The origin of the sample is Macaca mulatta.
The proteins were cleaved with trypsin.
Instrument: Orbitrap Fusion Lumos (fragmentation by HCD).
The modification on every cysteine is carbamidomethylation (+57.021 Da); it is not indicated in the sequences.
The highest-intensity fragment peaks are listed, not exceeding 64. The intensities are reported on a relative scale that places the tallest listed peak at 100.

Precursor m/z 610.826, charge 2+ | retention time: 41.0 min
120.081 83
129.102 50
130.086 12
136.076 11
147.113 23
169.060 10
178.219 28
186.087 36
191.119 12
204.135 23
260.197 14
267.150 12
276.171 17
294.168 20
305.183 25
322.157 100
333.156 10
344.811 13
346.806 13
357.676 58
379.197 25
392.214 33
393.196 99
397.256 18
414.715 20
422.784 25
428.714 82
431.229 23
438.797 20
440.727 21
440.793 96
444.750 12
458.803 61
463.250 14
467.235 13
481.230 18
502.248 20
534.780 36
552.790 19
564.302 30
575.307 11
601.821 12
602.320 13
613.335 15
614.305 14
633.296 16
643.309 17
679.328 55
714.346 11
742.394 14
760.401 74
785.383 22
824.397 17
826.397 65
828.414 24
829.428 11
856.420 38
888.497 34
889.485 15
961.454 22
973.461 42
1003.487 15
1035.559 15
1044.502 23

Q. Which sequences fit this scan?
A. ANFKFTDHLK
Conf.: 99%
Other possibilities: nothing close

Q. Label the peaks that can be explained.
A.
147.113	y1
260.197	y2
397.256	y3
613.335	y5
760.401	y6
888.497	y7
444.750	y7²⁺
1035.559	y8
575.307	y9²⁺
186.087	b2
333.156	b3
824.397	b7
961.454	b8
481.230	b8²⁺
129.102	y1-H2O
130.086	y1-NH3
742.394	y6-H2O
169.060	b2-NH3
601.821	precursor-H2O²⁺
120.081	F immonium
602.320	precursor-H2O²⁺ M+1

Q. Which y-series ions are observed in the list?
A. y1, y2, y3, y5, y6, y7, y8 and y9.

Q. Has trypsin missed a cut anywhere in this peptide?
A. Missed after K4; count 1.